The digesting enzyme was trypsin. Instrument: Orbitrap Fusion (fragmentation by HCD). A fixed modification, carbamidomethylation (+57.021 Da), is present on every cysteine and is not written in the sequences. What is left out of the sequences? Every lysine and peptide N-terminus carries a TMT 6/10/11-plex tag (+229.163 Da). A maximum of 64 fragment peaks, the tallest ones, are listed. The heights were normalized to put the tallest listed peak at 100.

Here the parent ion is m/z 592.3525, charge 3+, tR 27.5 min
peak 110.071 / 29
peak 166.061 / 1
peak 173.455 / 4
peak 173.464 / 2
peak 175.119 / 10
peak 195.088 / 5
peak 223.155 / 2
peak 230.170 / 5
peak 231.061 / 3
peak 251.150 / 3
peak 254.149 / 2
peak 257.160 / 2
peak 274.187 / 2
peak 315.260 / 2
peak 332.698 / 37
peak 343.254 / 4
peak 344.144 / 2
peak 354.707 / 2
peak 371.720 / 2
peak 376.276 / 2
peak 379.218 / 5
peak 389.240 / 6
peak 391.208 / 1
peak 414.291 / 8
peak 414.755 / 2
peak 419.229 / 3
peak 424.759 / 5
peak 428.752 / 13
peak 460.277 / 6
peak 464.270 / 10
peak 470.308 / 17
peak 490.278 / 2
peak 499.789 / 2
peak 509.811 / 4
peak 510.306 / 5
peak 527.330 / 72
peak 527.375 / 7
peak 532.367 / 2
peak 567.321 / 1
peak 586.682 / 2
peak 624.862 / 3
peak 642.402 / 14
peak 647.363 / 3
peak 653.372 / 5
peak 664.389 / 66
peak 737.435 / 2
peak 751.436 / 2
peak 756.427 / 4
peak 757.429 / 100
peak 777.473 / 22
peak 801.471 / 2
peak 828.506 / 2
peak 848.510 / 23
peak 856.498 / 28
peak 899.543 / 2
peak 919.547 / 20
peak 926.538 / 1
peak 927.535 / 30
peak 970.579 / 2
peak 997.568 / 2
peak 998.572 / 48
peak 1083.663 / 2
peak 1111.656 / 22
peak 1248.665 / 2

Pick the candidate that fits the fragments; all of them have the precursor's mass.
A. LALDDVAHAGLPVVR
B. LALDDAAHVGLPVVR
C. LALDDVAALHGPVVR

C - LALDDVAALHGPVVR.

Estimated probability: 0.99
Annotated peaks: [(757.429, "b_5"), (527.330, "y_5"), (664.389, "y_6"), (998.572, "b_8"), (332.698, "y_6^2+"), (927.535, "b_7"), (110.071, "immonium H"), (856.498, "b_6"), (848.510, "y_8"), (1111.656, "b_9"), (777.473, "y_7"), (919.547, "y_9"), (470.308, "y_4"), (642.402, "b_4"), (175.119, "y_1"), (414.291, "b_2"), (527.375, "b_3"), (460.277, "y_9^2+"), (389.240, "y_7^2+"), (195.088, "int. HG"), (230.170, "tag ion"), (653.372, "b_11^2+"), (424.759, "y_8^2+"), (510.306, "y_5-NH3"), (509.811, "y_10^2+"), (343.254, "b_1"), (647.363, "y_6-NH3"), (251.150, "int. LH"), (231.061, "int. DD"), (624.862, "b_10^2+"), (751.436, "b_13^2+"), (257.160, "y_2-NH3"), (1248.665, "y_12"), (315.260, "a_1"), (970.579, "a_8"), (254.149, "int. GPV"), (223.155, "int. LH-CO"), (1083.663, "a_9"), (274.187, "y_2"), (344.144, "int. LDD"), (899.543, "a_7"), (828.506, "a_6"), (567.321, "y_11^2+"), (391.208, "int. HGPV")]